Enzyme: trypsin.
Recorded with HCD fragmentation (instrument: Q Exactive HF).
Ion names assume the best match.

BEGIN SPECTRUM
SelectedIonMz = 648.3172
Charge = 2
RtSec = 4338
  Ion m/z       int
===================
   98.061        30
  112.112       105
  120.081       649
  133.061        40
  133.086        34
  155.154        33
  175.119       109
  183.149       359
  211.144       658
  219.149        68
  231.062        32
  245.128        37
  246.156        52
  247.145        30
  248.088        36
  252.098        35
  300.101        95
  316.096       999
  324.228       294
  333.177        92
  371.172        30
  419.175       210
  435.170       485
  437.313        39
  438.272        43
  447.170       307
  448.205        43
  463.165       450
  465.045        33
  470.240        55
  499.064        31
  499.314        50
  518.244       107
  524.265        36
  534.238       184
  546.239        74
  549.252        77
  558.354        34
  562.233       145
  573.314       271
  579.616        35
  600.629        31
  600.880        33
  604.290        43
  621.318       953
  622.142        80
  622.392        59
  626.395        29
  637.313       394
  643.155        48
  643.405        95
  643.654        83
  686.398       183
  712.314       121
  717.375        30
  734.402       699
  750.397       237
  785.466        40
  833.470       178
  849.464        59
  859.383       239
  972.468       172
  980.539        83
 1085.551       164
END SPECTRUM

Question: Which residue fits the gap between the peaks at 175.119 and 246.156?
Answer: Gap: 71.037 | Match: alanine (A) | Residue mass: 71.037

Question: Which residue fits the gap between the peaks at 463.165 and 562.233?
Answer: They sit 99.068 apart, and that matches valine (V) (residue mass 99.068).

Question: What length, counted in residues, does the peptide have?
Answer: The peptide has 11 residues.

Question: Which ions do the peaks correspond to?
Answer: y1 +R (175.12); y2 +A (246.16); y4 +FM (524.27); y5 +P (621.32); y6 +L (734.40); y7 +V (833.47); y8 +F (980.54); b3 +[-17.0265]-QGM[+15.9949] (316.10); b4 +F (463.17); b5 +V (562.23); y5-NH3 (604.29); y6-NH3 (717.38); b3-CH4SO (252.10); a4 (435.17); a5 (534.24); LP-CO internal (183.15); LP internal (211.14); FV-CO internal (219.15); PF internal (245.13); FV internal (247.15); Imm-F (120.08)

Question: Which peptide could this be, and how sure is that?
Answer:
1) [-17.0265]-QGM[+15.9949]FVLPFMAR (prob. 99%)